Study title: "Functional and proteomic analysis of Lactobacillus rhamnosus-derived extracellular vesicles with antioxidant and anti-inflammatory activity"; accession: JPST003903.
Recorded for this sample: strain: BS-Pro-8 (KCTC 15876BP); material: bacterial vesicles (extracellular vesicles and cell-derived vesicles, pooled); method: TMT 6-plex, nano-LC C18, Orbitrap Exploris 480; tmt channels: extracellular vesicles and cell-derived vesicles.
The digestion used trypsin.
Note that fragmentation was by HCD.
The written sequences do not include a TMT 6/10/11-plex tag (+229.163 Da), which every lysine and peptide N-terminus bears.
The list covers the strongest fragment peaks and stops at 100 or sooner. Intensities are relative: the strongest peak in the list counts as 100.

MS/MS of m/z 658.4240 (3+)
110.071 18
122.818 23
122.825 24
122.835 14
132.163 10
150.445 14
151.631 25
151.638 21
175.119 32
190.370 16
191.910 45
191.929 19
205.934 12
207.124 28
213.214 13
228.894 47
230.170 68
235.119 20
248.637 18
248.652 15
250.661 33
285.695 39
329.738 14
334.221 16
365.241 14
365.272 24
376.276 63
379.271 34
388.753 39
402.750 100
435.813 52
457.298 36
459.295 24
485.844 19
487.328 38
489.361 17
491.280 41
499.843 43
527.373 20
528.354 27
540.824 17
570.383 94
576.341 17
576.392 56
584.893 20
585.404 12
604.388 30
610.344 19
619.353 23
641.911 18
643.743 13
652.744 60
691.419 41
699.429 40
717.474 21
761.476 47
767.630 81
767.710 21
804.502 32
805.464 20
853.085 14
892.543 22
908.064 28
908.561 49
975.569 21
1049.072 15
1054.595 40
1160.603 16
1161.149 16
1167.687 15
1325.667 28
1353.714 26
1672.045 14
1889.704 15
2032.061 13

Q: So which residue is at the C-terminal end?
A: Lysine, i.e. K.

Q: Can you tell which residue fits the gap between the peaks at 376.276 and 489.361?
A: The spacing of 113.085 matches leucine or isoleucine (L/I), whose residue mass is 113.084.

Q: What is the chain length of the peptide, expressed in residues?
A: A total of 12 residues.

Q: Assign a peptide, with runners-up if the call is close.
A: {"KAVIQGLNDSLK": "very likely, 90%"}

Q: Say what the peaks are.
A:
cleaved tag 230.17
b2²⁺ 329.74
y1 376.28
b3²⁺ 379.27
b4²⁺ 435.81
y2 489.36
b5²⁺ 499.84
b6²⁺ 528.35
y3 576.39
b7²⁺ 584.89
b8²⁺ 641.91
p-NH3³⁺ 652.74
y4 691.42
b9²⁺ 699.43
y5 805.46
y7 975.57
Likely co-fragmented peptide: QVIPHIYSSIIDK/3 at m/z 657.73, with b2 457.30, b3 570.38, y3 604.39, y4 717.47, y5 804.50, y7 1054.60, y8 1167.69